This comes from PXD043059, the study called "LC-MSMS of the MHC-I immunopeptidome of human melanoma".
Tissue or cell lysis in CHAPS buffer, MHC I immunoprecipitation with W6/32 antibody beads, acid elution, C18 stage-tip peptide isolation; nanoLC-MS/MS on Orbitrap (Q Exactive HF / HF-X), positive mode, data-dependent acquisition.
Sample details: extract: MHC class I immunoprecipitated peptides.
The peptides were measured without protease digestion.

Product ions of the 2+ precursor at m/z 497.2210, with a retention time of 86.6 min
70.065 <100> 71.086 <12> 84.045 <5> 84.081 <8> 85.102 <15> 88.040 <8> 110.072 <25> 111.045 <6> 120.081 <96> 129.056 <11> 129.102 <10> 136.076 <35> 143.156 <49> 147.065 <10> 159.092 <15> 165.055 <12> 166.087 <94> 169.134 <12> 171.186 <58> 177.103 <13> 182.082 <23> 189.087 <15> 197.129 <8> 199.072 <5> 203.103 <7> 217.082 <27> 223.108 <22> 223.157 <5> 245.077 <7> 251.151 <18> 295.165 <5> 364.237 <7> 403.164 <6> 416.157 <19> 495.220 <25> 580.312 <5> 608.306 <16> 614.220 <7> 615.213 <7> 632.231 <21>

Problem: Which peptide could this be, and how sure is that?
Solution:
1. SEWDNPVF [secure, 99%]

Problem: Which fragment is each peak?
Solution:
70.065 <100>[P immonium] 71.086 <12>[?] 84.045 <5>[E-H2O immonium] 84.081 <8>[?] 85.102 <15>[?] 88.040 <8>[D immonium] 110.072 <25>[?] 111.045 <6>[?] 120.081 <96>[F immonium] 129.056 <11>[?] 129.102 <10>[?] 136.076 <35>[?] 143.156 <49>[?] 147.065 <10>[?] 159.092 <15>[W immonium] 165.055 <12>[?] 166.087 <94>[y1] 169.134 <12>[PV-CO internal] 171.186 <58>[?] 177.103 <13>[?] 182.082 <23>[?] 189.087 <15>[a2] 197.129 <8>[PV internal] 199.072 <5>[b2-H2O] 203.103 <7>[?] 217.082 <27>[b2] 223.108 <22>[?] 223.157 <5>[?] 245.077 <7>[?] 251.151 <18>[?] 295.165 <5>[?] 364.237 <7>[?] 403.164 <6>[b3] 416.157 <19>[WDN internal] 495.220 <25>[?] 580.312 <5>[?] 608.306 <16>[?] 614.220 <7>[b5-H2O] 615.213 <7>[b5-NH3] 632.231 <21>[b5]

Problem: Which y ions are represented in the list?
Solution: y1.

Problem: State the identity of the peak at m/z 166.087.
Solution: m/z 166.087 = y1; the last residue (F), charge 1+.